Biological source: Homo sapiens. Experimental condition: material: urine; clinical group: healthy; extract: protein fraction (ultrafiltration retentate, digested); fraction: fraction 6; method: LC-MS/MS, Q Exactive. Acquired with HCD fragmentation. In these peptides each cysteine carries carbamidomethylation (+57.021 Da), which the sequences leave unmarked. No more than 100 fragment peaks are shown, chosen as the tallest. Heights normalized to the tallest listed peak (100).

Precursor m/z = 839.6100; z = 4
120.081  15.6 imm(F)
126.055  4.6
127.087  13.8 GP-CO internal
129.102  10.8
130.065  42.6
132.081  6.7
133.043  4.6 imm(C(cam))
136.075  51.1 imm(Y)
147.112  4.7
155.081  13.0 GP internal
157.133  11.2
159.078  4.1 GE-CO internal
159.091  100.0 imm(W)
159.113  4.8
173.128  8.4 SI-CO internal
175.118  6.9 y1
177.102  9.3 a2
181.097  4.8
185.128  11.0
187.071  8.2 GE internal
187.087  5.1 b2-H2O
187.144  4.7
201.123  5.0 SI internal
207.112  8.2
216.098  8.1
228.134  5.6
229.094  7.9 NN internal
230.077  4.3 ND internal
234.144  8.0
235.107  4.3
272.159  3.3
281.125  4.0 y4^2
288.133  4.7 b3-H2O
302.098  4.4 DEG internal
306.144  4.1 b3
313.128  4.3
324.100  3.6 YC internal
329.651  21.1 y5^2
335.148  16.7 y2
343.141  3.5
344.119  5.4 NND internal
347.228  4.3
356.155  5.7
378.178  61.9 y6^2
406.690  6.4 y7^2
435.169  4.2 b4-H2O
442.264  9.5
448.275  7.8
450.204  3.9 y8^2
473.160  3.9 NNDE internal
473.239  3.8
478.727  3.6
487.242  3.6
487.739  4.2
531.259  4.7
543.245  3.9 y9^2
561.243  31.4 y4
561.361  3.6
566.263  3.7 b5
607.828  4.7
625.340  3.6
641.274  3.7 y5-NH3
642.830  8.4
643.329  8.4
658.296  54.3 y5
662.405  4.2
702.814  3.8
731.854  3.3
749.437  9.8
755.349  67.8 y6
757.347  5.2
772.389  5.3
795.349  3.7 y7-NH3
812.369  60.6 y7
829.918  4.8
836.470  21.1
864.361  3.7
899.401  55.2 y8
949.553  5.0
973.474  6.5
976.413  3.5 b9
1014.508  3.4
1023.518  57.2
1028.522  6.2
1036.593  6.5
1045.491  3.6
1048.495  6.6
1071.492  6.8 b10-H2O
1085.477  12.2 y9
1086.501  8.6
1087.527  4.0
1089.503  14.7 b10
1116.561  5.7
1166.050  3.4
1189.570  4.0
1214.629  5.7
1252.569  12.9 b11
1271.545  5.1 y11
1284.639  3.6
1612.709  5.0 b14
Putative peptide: GFTM(+15.99)IGEHSIYCTVNNDEGEWSGPPPECR
Match confidence: very strong
Modifications: oxidation on M4
Chemical formula: C142H207N39O50S3
Bond coverage: 15 of 28
Species: Homo sapiens
Order taken from the database: G1-T3, M4-I5, G6-S9, C12-V14, N15-E18, G19-E20, P26-E27